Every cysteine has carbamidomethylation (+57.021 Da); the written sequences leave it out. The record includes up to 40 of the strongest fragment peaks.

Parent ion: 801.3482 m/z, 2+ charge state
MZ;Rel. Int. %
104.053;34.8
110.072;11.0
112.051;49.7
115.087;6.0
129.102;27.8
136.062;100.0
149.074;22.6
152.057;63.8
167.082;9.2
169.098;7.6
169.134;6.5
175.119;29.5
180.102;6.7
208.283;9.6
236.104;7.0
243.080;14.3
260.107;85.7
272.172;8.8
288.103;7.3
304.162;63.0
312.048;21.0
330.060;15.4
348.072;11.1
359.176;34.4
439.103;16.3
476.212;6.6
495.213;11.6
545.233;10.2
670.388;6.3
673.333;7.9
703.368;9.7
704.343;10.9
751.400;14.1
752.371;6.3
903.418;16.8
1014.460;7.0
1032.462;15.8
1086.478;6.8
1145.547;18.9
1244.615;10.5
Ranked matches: {"MQVIETEKS[Phospho]GDER": "95%"}
PTMs: phosphorylation on S9
Mass error: +0.9 ppm
Backbone bonds with an ion: 5 of 12
Order not fixed by the main ion series: M1-Q2, I4-S9, G10-D11
Ion assignments: 175.12 is y1, 304.16 is y2, 476.21 is y4, 260.11 is b2, 359.18 is b3, 545.23 is y5-H3PO4, 673.33 is y6-H3PO4, 903.42 is y8-H3PO4, 1032.46 is y9-H3PO4, 1145.55 is y10-H3PO4, 1244.62 is y11-H3PO4, 243.08 is b2-NH3, 104.05 is immonium M

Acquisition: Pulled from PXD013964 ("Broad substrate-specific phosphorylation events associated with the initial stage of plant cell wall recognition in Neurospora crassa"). Sample origin: Neurospora crassa. Sample details: strain: FGSC 2489; genotype: wild type; medium: Vogel's salts, pre-grown on 2% sucrose; treatment: no carbon; time: 1 hour; extract: IMAC phosphopeptide enrichment. The mass spectrometer was Q Exactive.